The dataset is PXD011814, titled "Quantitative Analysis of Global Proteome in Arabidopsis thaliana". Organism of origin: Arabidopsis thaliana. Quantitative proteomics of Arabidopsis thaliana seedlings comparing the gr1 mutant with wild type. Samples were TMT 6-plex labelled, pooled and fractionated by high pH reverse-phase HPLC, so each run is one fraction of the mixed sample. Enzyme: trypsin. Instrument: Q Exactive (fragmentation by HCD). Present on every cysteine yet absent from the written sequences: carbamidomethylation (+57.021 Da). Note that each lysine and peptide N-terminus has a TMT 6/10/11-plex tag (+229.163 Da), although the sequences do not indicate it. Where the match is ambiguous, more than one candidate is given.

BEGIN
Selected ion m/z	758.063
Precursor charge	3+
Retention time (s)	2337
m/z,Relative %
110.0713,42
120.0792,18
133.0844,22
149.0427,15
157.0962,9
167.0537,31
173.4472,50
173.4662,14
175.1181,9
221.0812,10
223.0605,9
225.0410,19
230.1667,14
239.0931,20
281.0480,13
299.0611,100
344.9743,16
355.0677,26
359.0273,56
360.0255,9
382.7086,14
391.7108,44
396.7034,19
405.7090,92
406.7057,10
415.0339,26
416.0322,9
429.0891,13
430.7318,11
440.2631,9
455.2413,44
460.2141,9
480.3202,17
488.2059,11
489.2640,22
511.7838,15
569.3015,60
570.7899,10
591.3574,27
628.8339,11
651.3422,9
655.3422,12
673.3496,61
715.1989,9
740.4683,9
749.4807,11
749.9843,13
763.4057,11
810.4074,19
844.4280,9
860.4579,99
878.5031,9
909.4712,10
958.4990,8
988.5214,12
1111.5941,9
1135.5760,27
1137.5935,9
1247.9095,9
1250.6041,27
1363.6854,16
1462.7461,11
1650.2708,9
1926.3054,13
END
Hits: {"VCPSHVLDFQPGDAFVVR": 0.99}
PTMs: only the fixed ones
Chemical formula: C100[13C]4H159N26[15N]O28S
Monoisotopic mass: 2271.1673 Da
Share of listed intensity explained: 49%
Neutral mass: 2271.167 Da
Identified fragments: 110.0713 = Imm-H, 120.0792 = Imm-F, 175.1181 = y1, 230.1667 = tag ion, 396.7034 = b5-18^2+, 405.7090 = b5^2+, 430.7318 = y8^2+, 455.2413 = b6^2+, 489.2640 = b2, 511.7838 = b7^2+, 569.3015 = b8^2+, 591.3574 = y5, 655.3422 = b4-18, 673.3496 = b4, 763.4057 = y7, 810.4074 = b5, 860.4579 = y8, 909.4712 = b6, 988.5214 = y9, 1135.5760 = y10, 1137.5935 = b8, 1250.6041 = y11, 1363.6854 = y12, 1462.7461 = y13